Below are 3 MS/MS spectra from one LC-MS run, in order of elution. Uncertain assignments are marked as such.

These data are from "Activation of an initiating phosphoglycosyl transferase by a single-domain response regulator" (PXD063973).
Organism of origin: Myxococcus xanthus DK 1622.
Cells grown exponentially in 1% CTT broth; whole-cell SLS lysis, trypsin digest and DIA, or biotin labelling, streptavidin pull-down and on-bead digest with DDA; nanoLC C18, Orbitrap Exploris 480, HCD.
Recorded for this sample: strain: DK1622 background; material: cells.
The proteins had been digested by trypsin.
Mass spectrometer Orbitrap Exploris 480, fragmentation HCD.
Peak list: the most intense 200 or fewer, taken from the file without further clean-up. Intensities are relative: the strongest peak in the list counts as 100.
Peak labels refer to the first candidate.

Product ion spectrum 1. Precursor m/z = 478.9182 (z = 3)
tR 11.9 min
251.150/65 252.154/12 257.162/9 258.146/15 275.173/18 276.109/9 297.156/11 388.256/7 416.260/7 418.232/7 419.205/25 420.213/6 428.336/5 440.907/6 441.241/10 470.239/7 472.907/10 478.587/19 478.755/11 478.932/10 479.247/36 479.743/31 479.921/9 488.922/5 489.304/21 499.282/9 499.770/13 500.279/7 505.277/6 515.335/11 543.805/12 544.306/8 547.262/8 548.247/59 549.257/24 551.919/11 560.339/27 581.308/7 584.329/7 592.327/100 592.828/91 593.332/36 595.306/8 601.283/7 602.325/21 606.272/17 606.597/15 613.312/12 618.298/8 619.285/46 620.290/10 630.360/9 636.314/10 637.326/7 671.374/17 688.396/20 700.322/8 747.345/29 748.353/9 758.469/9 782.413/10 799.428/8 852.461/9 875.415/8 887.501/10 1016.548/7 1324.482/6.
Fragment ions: 257.16 is y_2-H2O | 258.15 is y_2-NH3 | 275.17 is y_2 | 388.26 is y_3 | 419.21 is b_3 | 472.91 is precursor-H2O^3 | 489.30 is y_4 | 499.77 is y_9-H2O^2 | 548.25 is b_4 | 560.34 is y_5 | 601.28 is b_5-H2O | 619.29 is b_5 | 620.29 is b_5 13C | 636.31 is b_11-NH3^2 | 671.37 is y_6-NH3 | 688.40 is y_6 | 747.35 is b_6 | 748.35 is b_6 13C | 799.43 is y_7-NH3 | 875.42 is b_7 | 887.50 is y_8 | 1016.55 is y_9
Peptide call: RFN(deam)EAQQATIQK, 0.98
Elemental formula: C61H99N19O21 | Calculated monoisotopic mass: 1433.7263 Da | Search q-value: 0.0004

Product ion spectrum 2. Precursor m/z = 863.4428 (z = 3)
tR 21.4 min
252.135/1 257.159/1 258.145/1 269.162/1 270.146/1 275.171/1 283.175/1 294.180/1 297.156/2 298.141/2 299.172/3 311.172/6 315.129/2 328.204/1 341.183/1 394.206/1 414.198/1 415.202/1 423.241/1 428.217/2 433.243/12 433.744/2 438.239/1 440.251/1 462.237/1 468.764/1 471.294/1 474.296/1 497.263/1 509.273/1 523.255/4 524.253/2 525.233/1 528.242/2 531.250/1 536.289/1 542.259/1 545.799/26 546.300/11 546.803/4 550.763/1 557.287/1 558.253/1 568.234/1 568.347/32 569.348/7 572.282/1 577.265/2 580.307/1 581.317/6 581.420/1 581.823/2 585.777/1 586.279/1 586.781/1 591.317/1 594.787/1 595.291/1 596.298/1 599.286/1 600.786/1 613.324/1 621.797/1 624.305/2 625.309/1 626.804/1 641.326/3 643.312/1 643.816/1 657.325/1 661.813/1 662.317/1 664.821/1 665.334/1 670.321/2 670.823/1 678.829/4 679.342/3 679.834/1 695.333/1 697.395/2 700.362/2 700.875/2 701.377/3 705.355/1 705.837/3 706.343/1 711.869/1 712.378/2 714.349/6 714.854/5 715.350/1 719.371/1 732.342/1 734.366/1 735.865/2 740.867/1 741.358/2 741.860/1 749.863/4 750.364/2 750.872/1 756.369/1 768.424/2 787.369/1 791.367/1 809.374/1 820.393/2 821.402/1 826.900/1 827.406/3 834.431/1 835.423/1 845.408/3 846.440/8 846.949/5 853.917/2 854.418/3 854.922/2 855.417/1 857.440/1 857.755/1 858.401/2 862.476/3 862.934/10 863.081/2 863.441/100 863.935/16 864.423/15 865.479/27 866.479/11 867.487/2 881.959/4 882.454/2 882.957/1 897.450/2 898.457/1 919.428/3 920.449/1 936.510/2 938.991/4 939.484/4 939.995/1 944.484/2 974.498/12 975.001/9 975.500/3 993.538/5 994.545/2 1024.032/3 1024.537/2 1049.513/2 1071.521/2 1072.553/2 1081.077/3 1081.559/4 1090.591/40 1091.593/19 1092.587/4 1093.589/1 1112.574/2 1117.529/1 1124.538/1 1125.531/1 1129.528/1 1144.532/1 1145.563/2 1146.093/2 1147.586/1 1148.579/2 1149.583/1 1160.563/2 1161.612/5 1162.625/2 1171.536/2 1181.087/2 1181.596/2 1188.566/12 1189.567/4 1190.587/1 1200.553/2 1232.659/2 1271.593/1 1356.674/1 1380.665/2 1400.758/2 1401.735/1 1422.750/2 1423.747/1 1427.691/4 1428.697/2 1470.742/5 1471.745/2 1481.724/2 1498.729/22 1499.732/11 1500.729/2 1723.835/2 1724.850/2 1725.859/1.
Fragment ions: none made
Peptide call: unknown

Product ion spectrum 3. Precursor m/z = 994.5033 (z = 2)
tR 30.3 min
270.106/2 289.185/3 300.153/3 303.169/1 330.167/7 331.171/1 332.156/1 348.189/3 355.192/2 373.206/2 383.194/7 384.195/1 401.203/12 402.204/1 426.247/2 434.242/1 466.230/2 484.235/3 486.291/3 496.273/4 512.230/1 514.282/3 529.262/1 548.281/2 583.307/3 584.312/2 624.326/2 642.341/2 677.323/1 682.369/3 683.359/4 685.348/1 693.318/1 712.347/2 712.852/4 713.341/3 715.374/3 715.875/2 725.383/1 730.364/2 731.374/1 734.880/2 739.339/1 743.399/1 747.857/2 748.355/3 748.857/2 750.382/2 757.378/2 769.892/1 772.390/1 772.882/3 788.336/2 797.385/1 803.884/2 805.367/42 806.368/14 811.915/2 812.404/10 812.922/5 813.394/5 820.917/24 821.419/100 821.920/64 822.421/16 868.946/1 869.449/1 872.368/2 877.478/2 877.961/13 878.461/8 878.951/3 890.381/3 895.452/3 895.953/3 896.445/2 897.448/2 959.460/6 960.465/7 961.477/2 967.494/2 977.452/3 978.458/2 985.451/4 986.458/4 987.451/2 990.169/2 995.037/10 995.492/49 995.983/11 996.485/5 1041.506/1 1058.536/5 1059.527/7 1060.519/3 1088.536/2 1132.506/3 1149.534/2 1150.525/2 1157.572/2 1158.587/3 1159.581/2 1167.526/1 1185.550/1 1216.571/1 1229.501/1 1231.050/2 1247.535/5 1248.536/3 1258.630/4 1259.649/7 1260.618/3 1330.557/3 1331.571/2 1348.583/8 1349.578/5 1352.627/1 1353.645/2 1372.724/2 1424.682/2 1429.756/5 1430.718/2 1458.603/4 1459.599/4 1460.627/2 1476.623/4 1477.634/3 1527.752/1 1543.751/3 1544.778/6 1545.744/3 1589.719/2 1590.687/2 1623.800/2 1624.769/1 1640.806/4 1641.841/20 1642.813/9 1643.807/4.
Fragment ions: 289.19 is y_3 | 348.19 is b_3 | 426.25 is y_4 | 683.36 is y_6 | 713.34 is b_7-NH3 | 730.36 is b_7 | 731.37 is b_7 13C | 772.39 is y_14^2 | 811.92 is y_15-H2O^2 | 812.40 is y_7 | 820.92 is y_15^2 | 868.95 is y_16-NH3^2 | 869.45 is y_16-NH3^2 13C | 959.46 is y_8 | 1041.51 is y_9-NH3 | 1058.54 is y_9 | 1157.57 is y_10 | 1258.63 is y_11 | 1543.75 is y_14 | 1544.78 is b_14-H2O | 1545.74 is b_14-NH3 | 1623.80 is y_15-NH3 | 1640.81 is y_15
Peptide call: YALPN(deam)GLTVVFEEQHAAK, 0.55